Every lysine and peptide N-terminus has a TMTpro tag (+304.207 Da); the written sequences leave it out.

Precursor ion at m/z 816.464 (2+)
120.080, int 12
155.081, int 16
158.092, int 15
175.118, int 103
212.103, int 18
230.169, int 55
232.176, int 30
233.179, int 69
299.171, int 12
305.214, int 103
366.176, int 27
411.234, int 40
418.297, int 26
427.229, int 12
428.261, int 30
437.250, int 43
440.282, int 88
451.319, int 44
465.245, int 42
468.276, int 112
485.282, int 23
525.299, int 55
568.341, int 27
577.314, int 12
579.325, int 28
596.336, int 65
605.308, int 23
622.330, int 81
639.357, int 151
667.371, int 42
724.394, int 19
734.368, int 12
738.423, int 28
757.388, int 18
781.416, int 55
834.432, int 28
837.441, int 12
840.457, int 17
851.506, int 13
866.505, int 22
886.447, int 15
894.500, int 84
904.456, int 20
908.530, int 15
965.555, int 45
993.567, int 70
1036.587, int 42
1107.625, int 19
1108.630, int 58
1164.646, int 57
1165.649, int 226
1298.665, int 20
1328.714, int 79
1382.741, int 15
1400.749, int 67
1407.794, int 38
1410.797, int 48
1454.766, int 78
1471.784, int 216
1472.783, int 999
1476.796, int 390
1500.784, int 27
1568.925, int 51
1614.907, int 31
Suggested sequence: YGAAGGLVPGGPGVR, 0.99
Chemical formula: C67[13C]7H119N19[15N]2O20; Calculated mass: 1630.9116 Da; Matched intensity: 35%; Bond coverage: 11 of 14; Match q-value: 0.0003; Measured neutral mass: 1630.913 Da; Residues the ladder does not order: P9-G10, P12-V14
Peak labels: {"639.36": "y7", "468.28": "b1", "305.21": "cleaved tag", "175.12": "y1", "440.28": "a1", "894.50": "b7", "622.33": "y7-NH3", "993.57": "b8", "596.34": "b3", "1164.65": "y14", "525.30": "b2", "781.42": "b6", "965.56": "y11", "1036.59": "y12", "667.37": "b4", "465.25": "internal PGGPGV", "411.23": "y4-NH3", "428.26": "y4", "738.42": "y8", "366.18": "internal PGGPG", "568.34": "a3", "485.28": "y5", "866.51": "a7", "1107.63": "y13", "724.39": "b5", "212.10": "internal PGG", "908.53": "y10", "158.09": "y1-NH3", "851.51": "y9", "299.17": "internal AGGL"}

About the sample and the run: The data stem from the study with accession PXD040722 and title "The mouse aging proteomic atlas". The biological material was derived from Mus musculus. Recorded for this sample: strain: C57BL/6J; genotype: wild type; mixed in run: ages 6, 15, 24 and 30 months. Proteins were subjected to digestion with trypsin. The mass spectrometer used for acquisition was Orbitrap Fusion Lumos.